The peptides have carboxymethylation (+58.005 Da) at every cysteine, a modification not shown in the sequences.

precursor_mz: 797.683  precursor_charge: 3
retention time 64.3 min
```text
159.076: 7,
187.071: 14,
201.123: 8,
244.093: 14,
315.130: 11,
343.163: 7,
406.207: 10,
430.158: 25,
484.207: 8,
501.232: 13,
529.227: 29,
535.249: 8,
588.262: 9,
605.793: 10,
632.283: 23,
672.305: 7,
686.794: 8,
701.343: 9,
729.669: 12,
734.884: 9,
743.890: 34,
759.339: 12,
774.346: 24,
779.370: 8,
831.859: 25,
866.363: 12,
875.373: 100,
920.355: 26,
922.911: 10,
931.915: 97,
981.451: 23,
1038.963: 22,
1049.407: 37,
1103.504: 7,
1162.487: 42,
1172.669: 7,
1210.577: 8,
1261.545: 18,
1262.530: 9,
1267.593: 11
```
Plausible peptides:
#1 GEQDVISDGTQVLECSHEGSSR, 99%
Molecular formula: C94H151N29O42S
Monoisotopic mass: 2390.0292 Da
Matched intensity: 79%
Bonds covered: 15 of 21
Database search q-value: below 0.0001
Neutral mass: 2390.027 Da
Order not fixed by the main ion series: G1-E2, G9-Q11, G19-R22
Peak identities:
a2 159.076
b2 187.071
int. IS 201.123
int. QD 244.093
b3 315.130
int. QDV 343.163
y4 406.207
b4 430.158
a5 501.232
b5 529.227
y5 535.249
y6 672.305
y12-NH3^2 686.794
y7 759.339
y14^2 774.346
y15^2 831.859
y16-H2O^2 866.363
y16^2 875.373
y8 920.355
y17-H2O^2 922.911
y17^2 931.915
y18^2 981.451
y19^2 1038.963
y9 1049.407
y10 1162.487
y11 1261.545

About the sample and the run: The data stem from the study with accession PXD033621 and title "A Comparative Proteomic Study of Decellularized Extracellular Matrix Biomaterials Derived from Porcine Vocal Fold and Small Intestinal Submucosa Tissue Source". This one is from Sus scrofa. The sample: material: vocal fold; treatment: decellularized. Protein cleavage by trypsin. The mass spectrometer used for acquisition was Orbitrap Fusion.